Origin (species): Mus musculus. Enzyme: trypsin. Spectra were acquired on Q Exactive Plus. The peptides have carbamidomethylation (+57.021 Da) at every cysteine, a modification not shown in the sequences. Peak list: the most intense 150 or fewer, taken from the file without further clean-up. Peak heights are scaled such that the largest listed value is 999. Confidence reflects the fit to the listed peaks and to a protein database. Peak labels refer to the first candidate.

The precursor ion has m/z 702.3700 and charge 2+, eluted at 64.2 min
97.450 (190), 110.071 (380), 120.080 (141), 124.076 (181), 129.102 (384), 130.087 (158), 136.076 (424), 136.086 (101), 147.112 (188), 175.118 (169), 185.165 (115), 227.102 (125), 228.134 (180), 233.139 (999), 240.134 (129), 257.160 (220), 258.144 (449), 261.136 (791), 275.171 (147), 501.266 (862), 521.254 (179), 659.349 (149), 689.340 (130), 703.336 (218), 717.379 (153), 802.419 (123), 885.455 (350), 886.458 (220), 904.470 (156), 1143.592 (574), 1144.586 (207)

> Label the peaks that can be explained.
110.071 imm. H; 124.076 b1; 129.102 y1-H2O; 130.087 y1-NH3; 136.076 imm. Y; 147.112 y1; 227.102 internal PE; 233.139 a2; 257.160 y2-H2O; 258.144 y2-NH3; 261.136 b2; 275.171 y2; 501.266 y4; 521.254 b4; 689.340 b6; 802.419 b7; 885.455 b8-H2O; 886.458 b8-H2O isotope; 1143.592 y10; 1144.586 y10 isotope

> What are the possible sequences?
(+26)-PHPYPALTPEQK (high, 85%)